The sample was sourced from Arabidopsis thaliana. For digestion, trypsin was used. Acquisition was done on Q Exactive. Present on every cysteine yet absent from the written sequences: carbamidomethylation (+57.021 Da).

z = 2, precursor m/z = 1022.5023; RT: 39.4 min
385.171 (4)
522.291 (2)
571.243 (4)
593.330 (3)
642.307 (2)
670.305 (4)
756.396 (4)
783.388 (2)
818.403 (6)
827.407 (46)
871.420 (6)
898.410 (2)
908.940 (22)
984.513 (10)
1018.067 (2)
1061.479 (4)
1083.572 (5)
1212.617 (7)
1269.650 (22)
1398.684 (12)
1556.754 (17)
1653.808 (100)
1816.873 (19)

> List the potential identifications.
1. VQYPGTEGEVLDYAEFVK (confident, 99%)

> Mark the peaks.
385.171 internal-PGTE
522.291 y4
593.330 y5
756.396 y6
818.403 y15-18^2
827.407 y15^2
871.420 y7
908.940 y16^2
984.513 y8
1083.572 y9
1212.617 y10
1269.650 y11
1398.684 y12
1556.754 y14
1653.808 y15
1816.873 y16

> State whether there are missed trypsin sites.
No.